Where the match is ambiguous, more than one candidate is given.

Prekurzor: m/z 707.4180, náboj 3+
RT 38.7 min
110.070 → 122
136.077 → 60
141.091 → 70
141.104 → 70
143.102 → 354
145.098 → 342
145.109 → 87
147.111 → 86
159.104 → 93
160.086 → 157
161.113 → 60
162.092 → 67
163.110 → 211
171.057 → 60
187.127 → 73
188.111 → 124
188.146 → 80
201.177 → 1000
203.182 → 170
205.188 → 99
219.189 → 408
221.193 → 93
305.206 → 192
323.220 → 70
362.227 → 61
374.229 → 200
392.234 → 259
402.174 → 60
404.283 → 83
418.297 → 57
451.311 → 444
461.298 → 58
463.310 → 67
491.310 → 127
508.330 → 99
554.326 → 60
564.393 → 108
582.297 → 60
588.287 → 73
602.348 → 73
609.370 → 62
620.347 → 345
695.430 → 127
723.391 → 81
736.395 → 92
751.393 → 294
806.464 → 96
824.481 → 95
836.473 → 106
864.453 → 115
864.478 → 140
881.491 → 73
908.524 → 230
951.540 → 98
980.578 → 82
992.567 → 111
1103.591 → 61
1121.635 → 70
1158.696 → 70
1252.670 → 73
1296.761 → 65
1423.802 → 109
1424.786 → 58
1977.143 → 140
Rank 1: [+304.2054]-SVEMLK[+304.2054]EMIK[+304.2054] (99%)
Modified residues: an iTRAQ 8-plex tag on the N-terminus, an iTRAQ 8-plex tag on K6 and an iTRAQ 8-plex tag on K10
Monoisotopic mass: 2119.2513 Da
Explained intensity: 30%
Backbone bonds with an ion: 9 of 9
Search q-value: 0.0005
Protein's organism: Mus musculus
Neutral mass: 2119.232 Da
Marked peaks:
305.206 → tag ion
392.234 → b1
451.311 → y1
463.310 → a2
491.310 → b2
564.393 → y2
602.348 → b3-H2O
620.347 → b3
695.430 → y3
723.391 → a4
751.393 → b4
806.464 → y4-H2O
824.481 → y4
836.473 → a5
864.478 → b5
1296.761 → b6

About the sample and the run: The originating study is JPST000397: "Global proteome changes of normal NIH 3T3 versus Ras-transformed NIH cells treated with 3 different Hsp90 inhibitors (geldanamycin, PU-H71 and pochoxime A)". The sample comes from Mus musculus. Digested with trypsin. The mass spectrometer used for acquisition was TripleTOF 5600.